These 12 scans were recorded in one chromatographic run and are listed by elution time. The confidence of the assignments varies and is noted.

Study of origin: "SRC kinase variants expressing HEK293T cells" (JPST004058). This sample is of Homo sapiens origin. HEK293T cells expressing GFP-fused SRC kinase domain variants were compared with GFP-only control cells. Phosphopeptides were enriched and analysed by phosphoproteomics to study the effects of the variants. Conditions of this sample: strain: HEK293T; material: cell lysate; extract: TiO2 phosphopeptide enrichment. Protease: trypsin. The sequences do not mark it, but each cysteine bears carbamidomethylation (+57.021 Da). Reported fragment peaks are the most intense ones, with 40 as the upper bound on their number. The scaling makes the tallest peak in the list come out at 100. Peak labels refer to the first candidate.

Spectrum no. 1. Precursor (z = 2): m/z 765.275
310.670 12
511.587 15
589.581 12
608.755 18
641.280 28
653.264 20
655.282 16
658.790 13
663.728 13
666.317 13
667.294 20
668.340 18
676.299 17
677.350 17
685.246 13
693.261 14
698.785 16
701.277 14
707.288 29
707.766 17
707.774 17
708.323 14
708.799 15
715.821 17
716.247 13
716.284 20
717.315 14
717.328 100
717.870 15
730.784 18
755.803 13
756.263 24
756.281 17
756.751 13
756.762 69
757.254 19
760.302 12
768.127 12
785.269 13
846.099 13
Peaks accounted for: y(7) = 677.350, precursor-98^2 = 716.284, precursor-18^2 = 756.263, precursor-17^2 = 756.762
Suggested sequence: QS[+79.9663]S[+79.9663]TDSSGGHPGPR (10%) / QSS[+79.9663]T[+79.9663]DSSGGHPGPR (10%) / QSST[+79.9663]DSS[+79.9663]GGHPGPR (10%) / QSS[+79.9663]TDSS[+79.9663]GGHPGPR (5%)
Same sequence; the site is what is uncertain.
Observed mass: 1528.535 Da

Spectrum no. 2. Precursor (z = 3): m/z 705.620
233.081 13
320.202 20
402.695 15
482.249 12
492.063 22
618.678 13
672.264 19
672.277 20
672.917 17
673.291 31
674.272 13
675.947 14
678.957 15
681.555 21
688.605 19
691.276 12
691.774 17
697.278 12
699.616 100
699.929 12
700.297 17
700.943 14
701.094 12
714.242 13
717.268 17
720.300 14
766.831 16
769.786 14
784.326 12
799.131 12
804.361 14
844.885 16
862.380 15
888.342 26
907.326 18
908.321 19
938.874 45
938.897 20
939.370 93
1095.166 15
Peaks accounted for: y(6) = 804.361, y(6)^2 = 402.695, y(10)^2 = 717.268, y(13)^2 = 888.342, y(14)^2 = 938.874, precursor-18^3 = 699.616, y(14)^2+i = 939.370
Suggested sequence: THTGERPY[+79.9663]ECPECDKR (90%)
Mods: phosphorylation on Y8 | Monoisotopic mass: 2113.8347 Da | Bonds covered: 4 of 15 | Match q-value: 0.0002 | Observed mass: 2113.838 Da

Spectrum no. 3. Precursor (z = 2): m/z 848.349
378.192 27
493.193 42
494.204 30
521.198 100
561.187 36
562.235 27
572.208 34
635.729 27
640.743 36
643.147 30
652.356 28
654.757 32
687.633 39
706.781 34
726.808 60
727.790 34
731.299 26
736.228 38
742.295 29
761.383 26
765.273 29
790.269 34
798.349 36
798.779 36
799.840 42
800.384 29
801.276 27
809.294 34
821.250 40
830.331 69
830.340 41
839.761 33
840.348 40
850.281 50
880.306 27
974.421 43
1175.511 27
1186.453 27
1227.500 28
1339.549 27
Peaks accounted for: y(9) = 1175.511, b(4) = 521.198, b(6)-18 = 731.299
Suggested sequence: NYENLDQLS[+79.9663]YDNK (40%) / NYENLDQLSY[+79.9663]DNK (20%)
Same sequence; the site is what is uncertain.
Observed mass: 1694.683 Da

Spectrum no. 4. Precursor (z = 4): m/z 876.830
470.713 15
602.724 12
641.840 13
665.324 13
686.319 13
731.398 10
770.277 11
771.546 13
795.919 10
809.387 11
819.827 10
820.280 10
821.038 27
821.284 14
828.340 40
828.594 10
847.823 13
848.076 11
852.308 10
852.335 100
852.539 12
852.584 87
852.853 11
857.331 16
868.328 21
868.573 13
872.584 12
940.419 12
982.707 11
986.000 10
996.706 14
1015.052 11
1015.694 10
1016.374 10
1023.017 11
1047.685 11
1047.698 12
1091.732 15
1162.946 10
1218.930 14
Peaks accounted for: y(10) = 940.419, y(10)^2 = 470.713, y(30)^3 = 1047.698, y(31)^4 = 820.280, b(6) = 665.324, b(31)^3 = 1091.732, b(9)-98 = 1016.374, precursor-98^4 = 852.335, precursor-17^4 = 872.584, precursor-98^4+i = 852.584
Suggested sequence: LIHGEDS[+79.9663]DS[+79.9663]EGEEEGRGSSGCSEAGGAGHEEGR (15%) / LIHGEDS[+79.9663]DSEGEEEGRGSSGCS[+79.9663]EAGGAGHEEGR (10%) / LIHGEDS[+79.9663]DSEGEEEGRGSS[+79.9663]GCSEAGGAGHEEGR (10%) / LIHGEDS[+79.9663]DSEGEEEGRGS[+79.9663]SGCSEAGGAGHEEGR (10%)
Same sequence; the site is what is uncertain.
Observed mass: 3503.291 Da

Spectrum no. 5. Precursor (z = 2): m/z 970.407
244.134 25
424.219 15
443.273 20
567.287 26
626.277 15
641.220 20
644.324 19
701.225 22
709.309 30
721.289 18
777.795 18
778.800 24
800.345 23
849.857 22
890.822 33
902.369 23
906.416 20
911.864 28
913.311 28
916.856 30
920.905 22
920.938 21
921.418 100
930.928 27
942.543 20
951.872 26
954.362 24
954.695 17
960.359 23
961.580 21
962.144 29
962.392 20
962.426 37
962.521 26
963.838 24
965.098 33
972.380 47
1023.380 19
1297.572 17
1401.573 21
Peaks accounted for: y(4) = 424.219, y(6) = 626.277, y(8) = 800.345, b(8) = 954.362, b(13) = 1401.573, b(9)-18 = 1023.380, b(15)-17^2 = 778.800, precursor-98^2 = 921.418
Suggested sequence: RSSNDS[+79.9663]LNSVSSSDGYGK (35%) / RSS[+79.9663]NDSLNSVSSSDGYGK (25%) / RS[+79.9663]SNDSLNSVSSSDGYGK (25%)
Same sequence; the site is what is uncertain.
Observed mass: 1938.799 Da

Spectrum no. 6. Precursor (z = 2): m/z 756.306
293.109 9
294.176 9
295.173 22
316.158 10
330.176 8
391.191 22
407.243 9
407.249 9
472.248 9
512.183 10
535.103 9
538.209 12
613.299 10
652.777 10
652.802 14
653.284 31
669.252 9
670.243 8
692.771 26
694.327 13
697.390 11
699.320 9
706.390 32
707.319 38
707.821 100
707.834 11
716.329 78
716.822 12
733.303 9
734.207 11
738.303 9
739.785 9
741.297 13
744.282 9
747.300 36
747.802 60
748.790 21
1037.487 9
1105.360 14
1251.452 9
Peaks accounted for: y(3) = 391.191, y(5) = 733.303, y(7) = 1105.360, b(3) = 407.249, b(9)^2 = 669.252, y(4)-18 = 472.248, precursor-98^2 = 707.319, precursor-18^2 = 747.300, precursor-17^2 = 747.802
Suggested sequence: HRIY[+79.9663]EY[+79.9663]VESR (80%) / HRIYEY[+79.9663]VES[+79.9663]R (5%)
Same sequence; the site is what is uncertain.
Observed mass: 1510.597 Da

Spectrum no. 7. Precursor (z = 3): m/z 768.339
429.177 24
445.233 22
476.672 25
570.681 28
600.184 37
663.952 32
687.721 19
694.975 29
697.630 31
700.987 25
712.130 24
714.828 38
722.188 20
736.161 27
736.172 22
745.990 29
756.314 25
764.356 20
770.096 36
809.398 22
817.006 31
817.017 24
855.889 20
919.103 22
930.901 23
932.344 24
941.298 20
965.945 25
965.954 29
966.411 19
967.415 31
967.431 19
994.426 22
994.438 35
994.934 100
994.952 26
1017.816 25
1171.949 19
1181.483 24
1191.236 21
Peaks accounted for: y(18)^2 = 994.426, y(19)^3 = 700.987, y(14)-98^2 = 764.356
Suggested sequence: DSLGAYAS[+79.9663]QDANEQGQDLGKR (35%) / DSLGAY[+79.9663]ASQDANEQGQDLGKR (20%)
Same sequence; the site is what is uncertain.
Observed mass: 2301.995 Da

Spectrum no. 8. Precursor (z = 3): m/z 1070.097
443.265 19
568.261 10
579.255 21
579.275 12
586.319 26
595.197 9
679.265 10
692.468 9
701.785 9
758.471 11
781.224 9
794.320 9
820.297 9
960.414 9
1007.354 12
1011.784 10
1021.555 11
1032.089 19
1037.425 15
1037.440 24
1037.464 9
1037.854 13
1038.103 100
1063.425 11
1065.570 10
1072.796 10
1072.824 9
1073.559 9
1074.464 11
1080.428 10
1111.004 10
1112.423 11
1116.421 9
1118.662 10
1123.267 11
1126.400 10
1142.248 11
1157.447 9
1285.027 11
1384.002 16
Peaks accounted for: y(6) = 586.319, y(10)^2 = 579.255, y(14)^2 = 794.320, b(23)^2 = 1384.002, precursor-98^3 = 1037.440
Suggested sequence: KVVDY[+79.9663]SQFQESDDADEDY[+79.9663]GRDSGPPTK (40%) / KVVDYSQFQES[+79.9663]DDADEDY[+79.9663]GRDSGPPTK (10%) / KVVDYS[+79.9663]QFQESDDADEDY[+79.9663]GRDSGPPTK (10%)
Same sequence; the site is what is uncertain.
Observed mass: 3207.269 Da

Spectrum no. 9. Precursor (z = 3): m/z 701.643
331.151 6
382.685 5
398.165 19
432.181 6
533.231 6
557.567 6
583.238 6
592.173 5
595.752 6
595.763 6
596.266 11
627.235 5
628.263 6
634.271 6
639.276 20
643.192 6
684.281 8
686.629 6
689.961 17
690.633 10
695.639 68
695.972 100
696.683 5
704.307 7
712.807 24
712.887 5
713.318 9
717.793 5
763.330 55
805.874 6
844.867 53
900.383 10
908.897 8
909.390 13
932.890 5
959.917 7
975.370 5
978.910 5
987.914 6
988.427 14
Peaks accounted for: y(9)^2 = 595.763, y(10)^2 = 639.276, y(11)^2 = 712.807, y(12)^2 = 763.330, y(13)^2 = 844.867, y(14)^2 = 908.897, y(16)^2 = 987.914, b(16)^2 = 978.910, y(11)-17^2 = 704.307, y(14)-17^2 = 900.383, b(4)-17 = 398.165, precursor-18^3 = 695.639, precursor-17^3 = 695.972, y(14)^2+i = 909.390
Suggested sequence: QGTQYTFSSIEREEY[+79.9663]GK (98%)
Mods: phosphorylation on Y15 | Monoisotopic mass: 2101.8994 Da | Bonds covered: 8 of 16 | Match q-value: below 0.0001 | Observed mass: 2101.907 Da

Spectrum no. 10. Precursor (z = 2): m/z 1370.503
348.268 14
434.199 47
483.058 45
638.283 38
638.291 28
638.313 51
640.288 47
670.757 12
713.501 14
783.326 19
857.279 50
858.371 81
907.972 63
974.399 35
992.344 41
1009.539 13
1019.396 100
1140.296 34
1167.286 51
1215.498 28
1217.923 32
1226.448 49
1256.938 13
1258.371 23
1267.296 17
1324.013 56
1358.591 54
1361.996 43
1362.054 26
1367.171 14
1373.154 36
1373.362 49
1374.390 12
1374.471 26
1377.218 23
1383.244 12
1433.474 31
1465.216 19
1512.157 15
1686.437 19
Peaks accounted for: y(4) = 434.199, y(6) = 638.291, y(8) = 858.371, b(14) = 1433.474, y(17)-17^2 = 992.344, precursor-17^2 = 1361.996
Suggested sequence: GAYGGGYGGYDDY[+79.9663]GGYNDGYGFGSDR (25%) / GAYGGGYGGYDDYGGY[+79.9663]NDGYGFGSDR (10%) / GAYGGGYGGY[+79.9663]DDYGGYNDGYGFGSDR (10%) / GAYGGGY[+79.9663]GGYDDYGGYNDGYGFGSDR (5%)
Same sequence; the site is what is uncertain.
Observed mass: 2738.991 Da

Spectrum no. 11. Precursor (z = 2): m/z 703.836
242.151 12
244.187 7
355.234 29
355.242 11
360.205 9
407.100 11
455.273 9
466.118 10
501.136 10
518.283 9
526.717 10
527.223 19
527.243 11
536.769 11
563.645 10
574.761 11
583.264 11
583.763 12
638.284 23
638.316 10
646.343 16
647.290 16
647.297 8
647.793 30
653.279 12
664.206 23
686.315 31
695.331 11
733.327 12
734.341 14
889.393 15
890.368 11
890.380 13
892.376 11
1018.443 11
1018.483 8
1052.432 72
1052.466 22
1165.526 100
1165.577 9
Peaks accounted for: y(4) = 518.283, y(5) = 646.343, y(7) = 1052.432, y(7)^2 = 526.717, y(8) = 1165.526, y(8)^2 = 583.264, y(9)^2 = 647.290, b(2) = 242.151, b(3) = 355.234, b(6) = 889.393, b(7) = 1018.443, y(9)-18^2 = 638.284, precursor-17^2 = 695.331, int. YY[+79.9663] = 407.100, int. Y[+79.9663]QE = 501.136, int. YY[+79.9663]QE = 664.206, y(8)^2+i = 583.763
Suggested sequence: LQIYY[+79.9663]QELEK (75%) / LQIY[+79.9663]YQELEK (20%)
Same sequence; the site is what is uncertain.
Observed mass: 1405.657 Da

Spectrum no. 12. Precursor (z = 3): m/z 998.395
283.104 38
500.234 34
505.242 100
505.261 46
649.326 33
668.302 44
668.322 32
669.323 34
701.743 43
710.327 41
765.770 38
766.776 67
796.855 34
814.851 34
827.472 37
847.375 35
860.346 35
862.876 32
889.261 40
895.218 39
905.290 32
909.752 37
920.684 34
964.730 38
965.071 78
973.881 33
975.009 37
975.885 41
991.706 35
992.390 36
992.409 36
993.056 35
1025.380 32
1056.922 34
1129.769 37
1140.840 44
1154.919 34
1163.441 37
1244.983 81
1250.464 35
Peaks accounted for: y(4) = 505.242, y(5) = 668.302, y(8)^2 = 500.234, y(13)^2 = 796.855, y(14)^2 = 847.375, b(20)^2 = 1163.441, b(21)^2 = 1244.983, b(13)-18^2 = 765.770, b(20)-17^2 = 1154.919, precursor-18^3 = 992.390
Suggested sequence: KCEESDSES[+79.9663]PATFSTEEPSFYPCTK (35%) / KCEESDS[+79.9663]ESPATFSTEEPSFYPCTK (10%) / KCEES[+79.9663]DSESPATFSTEEPSFYPCTK (10%)
Same sequence; the site is what is uncertain.
Observed mass: 2992.163 Da